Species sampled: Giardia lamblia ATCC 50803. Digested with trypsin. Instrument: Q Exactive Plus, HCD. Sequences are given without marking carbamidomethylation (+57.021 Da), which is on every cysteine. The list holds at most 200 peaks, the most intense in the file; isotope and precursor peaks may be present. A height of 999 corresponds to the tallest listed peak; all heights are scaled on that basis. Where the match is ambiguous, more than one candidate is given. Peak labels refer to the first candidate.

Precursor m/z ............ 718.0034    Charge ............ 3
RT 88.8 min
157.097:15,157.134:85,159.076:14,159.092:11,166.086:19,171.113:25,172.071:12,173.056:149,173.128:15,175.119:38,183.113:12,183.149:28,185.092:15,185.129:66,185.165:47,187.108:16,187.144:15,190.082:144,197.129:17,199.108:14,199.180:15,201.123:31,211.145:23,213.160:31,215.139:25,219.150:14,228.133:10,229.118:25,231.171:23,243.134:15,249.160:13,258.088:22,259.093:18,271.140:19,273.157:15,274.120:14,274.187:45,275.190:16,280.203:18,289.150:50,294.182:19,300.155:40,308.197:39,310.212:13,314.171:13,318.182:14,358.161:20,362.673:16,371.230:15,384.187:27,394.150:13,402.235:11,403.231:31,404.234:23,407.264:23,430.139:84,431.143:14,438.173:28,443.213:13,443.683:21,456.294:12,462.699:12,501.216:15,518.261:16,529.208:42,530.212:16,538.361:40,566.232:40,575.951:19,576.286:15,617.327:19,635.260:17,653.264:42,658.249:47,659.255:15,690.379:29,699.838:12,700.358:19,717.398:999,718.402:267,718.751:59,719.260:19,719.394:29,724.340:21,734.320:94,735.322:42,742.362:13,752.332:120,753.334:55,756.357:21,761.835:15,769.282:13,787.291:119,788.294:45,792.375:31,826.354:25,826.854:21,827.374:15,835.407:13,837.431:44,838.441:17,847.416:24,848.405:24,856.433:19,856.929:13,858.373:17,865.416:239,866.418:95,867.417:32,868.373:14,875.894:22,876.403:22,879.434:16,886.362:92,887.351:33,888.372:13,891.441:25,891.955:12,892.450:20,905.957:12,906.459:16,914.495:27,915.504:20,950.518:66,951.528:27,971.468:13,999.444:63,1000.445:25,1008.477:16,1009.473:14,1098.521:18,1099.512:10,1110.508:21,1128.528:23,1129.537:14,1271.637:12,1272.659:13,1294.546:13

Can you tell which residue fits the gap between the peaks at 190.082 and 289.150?
The step is 99.068; valine (V) has residue mass 99.068 and matches it.

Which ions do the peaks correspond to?
* 190.082 = y2 +GN
* 289.150 = y3 +V
* 402.235 = y4 +L
* 438.173 = b4
* 566.232 = b5 +Q
* 653.264 = b6 +S
* 752.332 = b7 +V
* 865.416 = b8 +I
* 1294.546 = b12
* 761.835 = b14 2+ +VE
* 826.354 = b15 2+ +E
* 875.894 = b16 2+ +V
* 172.071 = y2-H2O
* 173.056 = y2-NH3
* 271.140 = y3-H2O
* 742.362 = y7-NH3
* 734.320 = b7-H2O
* 724.340 = a7
* 310.212 = VIP internal
* 358.161 = VEE internal
* 430.139 = PCGD internal
* 529.208 = PCGDV internal
* 658.249 = PCGDVE internal
* 431.143 = PCGD internal M+1
* 530.212 = PCGDV internal M+1
* 659.255 = PCGDVE internal M+1
* 735.322 = b7-H2O M+1
* 753.334 = b7 M+1
* 826.854 = b15 2+ M+1
* 866.418 = b8 M+1
* 867.417 = b8 M+2
* 876.403 = b16 2+ M+1

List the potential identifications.
DNAHQSVIPCGDVEEVLVGN - 99%